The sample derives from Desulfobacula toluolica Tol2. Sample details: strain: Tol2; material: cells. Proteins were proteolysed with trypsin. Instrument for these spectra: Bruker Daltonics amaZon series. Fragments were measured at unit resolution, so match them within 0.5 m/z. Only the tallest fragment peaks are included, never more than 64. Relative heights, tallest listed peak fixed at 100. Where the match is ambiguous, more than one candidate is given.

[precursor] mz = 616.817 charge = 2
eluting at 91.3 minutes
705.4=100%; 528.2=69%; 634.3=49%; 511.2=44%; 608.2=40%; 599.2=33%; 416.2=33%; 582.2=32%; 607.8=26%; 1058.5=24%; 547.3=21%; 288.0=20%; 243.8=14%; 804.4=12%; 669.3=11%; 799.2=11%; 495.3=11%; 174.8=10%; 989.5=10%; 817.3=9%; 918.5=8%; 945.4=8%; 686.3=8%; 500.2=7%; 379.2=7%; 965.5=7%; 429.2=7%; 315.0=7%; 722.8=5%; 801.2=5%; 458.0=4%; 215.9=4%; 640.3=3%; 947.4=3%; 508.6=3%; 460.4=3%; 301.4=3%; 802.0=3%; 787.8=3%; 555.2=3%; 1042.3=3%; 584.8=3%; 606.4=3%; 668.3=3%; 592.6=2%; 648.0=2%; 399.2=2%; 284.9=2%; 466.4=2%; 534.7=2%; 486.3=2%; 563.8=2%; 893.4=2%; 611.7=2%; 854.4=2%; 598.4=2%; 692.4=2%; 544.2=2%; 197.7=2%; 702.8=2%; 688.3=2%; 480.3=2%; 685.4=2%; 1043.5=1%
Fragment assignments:
288.0,y2
416.2,y3
547.3,y4
634.3,y5
705.4,y6
804.4,y7
918.5,y8
989.5,y9
495.3,y9^2+
315.0,b3
429.2,b4
528.2,b5
599.2,b6
686.3,b7
817.3,b8
945.4,b9
1058.5,b10
399.2,y3-NH3
511.2,b5-NH3
582.2,b6-NH3
668.3,b7-H2O
669.3,b7-NH3
799.2,b8-H2O
500.2,a5
608.2,precursor-H2O^2+
Peptide matches:
- GWANVASMQLR (99%)
Mods: none; Theoretical neutral mass: 1231.6132 Da; Bond coverage: 9 of 10; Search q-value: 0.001; Protein: sulfate adenylyltransferase (sat2, K0NRF4); Protein positions: 204-214; Species: Desulfobacula toluolica; Neutral mass: 1231.619 Da; Order not fixed by the main ion series: G1-W2